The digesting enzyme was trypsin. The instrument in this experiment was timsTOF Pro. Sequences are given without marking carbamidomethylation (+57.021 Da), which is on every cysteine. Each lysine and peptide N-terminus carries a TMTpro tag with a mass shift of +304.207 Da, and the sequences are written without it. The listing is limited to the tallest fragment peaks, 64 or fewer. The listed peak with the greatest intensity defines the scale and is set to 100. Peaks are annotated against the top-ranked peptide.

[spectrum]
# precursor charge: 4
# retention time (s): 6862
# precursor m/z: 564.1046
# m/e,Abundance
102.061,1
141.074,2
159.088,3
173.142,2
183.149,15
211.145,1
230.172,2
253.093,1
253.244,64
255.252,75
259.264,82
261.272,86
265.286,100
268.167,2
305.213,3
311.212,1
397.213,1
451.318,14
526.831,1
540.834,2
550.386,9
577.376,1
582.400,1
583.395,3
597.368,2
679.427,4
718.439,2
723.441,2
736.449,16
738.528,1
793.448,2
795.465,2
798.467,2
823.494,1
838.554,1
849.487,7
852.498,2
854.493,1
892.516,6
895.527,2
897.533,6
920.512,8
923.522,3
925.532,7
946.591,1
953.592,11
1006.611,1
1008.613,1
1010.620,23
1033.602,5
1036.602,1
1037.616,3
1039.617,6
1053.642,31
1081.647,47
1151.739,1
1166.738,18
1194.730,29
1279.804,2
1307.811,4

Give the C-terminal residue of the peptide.
K, that is, lysine.

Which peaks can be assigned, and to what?
451.318 is y(1) +K, 550.386 is y(2) +V, 679.427 is y(3) +E, 736.449 is y(4) +G, 946.591 is y(6) +PI, 838.554 is b(2) +KT, 953.592 is b(3) +D, 1081.647 is b(5) +GA, 1194.730 is b(6) +L, 1307.811 is b(7) +L, 718.439 is y(4)-H2O, 1166.738 is a(6), 268.167 is int PIG, 305.213 is whole tag

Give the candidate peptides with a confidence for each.
KTDGALLPIGEVK
Chance of being right: 99%

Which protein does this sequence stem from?
Intercellular adhesion molecule 1 (ICAM1, Q9ERF7), residues 430 to 442.

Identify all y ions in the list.
y1, y2, y3, y4 and y6.

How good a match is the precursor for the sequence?
Error in ppm: -1.4 (calculated m/z 564.1054).

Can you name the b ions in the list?
b2, b3, b5, b6 and b7.